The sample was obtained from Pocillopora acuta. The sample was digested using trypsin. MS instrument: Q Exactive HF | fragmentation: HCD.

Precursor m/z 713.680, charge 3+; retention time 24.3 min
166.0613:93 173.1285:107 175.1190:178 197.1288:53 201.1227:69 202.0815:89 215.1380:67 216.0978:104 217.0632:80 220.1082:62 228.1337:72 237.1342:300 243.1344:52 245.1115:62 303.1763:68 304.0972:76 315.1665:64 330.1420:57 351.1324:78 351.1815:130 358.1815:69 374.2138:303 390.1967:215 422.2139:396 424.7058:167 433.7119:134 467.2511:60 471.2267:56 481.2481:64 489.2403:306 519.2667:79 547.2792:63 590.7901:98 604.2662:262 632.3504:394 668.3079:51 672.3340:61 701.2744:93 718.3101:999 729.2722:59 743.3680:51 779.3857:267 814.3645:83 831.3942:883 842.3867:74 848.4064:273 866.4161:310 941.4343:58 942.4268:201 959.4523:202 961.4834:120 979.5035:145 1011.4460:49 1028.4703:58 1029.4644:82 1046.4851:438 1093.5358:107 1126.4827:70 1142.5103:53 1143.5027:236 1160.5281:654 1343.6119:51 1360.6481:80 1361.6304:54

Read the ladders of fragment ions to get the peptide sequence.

In neutral form, the 3+ precursor at m/z 713.680 has a mass of 2138.018 Da.

With water plus a proton (19.018) as the starting point, the y ladder from the C-terminus reads:
y1 175.1190: +156.1012 = R
y2 303.1763: +128.0573 = Q
y3 374.2138: +71.0375 = A
y4 489.2403: +115.0265 = D
y5 604.2662: +115.0259 = D
y6 718.3101: +114.0439 = N
y7 831.3942: +113.0841 = L/I
y8 959.4523: +128.0581 = Q
y9 1046.4851: +87.0328 = S
y10 1160.5281: +114.0430 = N
y12 1360.6481: +200.1200 = a gap that could be L/I + S, or T + V
MH+ minus the last y ion: 778.38 = a gap, left open

b ladder, starting at 1.007 for a proton, read from the N-terminus:
b2 237.1342: +236.1269 = a gap that could be H + V
b4 422.2139: +185.0797 = a gap that could be A + N, or G + Q
b5 519.2667: +97.0528 = P
b6 632.3504: +113.0837 = L/I
b7 779.3857: +147.0353 = M(+15.99)
b8 866.4161: +87.0304 = S
b9 979.5035: +113.0874 = L/I
b10 1093.5358: +114.0323 = N

So far the sequence reads (236.1269 Da)(185.0797 Da)PLM[Oxidation]SLNSQLNDDAQR, with masses in place of the unread parts. Mass does not tell L from I, so L stands for either.

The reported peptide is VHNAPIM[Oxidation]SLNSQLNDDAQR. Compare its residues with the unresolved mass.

- VH: calculated 236.127, observed 236.1269
- NA: calculated 185.080, observed 185.0797
Peptide mass: 2138.017 Da (calculated).

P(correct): 0.99
Assigned peaks: SL-CO internal at 173.1285, y1 at 175.1190, SL internal at 201.1227, NS internal at 202.0815, SQ internal at 216.0978, LN internal at 228.1337, b2 at 237.1342, y2 at 303.1763, SLN internal at 315.1665, NSQ internal at 330.1420, PIM[Oxidation] internal at 358.1815, y3 at 374.2138, b7++ at 390.1967, b4 at 422.2139, b8-H2O++ at 424.7058, b8++ at 433.7119, y4-H2O at 471.2267, b9-H2O++ at 481.2481, y4 at 489.2403, b5 at 519.2667, b10++ at 547.2792, b11++ at 590.7901, y5 at 604.2662, b6 at 632.3504, PIM[Oxidation]SLN internal at 672.3340, y6 at 718.3101, b7 at 779.3857, y7-NH3 at 814.3645, y7 at 831.3942, b8-H2O at 848.4064, b8 at 866.4161, y8-H2O at 941.4343, y8-NH3 at 942.4268, y8 at 959.4523, b9-H2O at 961.4834, b9 at 979.5035, y9-H2O at 1028.4703, y9-NH3 at 1029.4644, y9 at 1046.4851, b10 at 1093.5358, y10-H2O at 1142.5103, y10-NH3 at 1143.5027, y10 at 1160.5281, y12-NH3 at 1343.6119, y12 at 1360.6481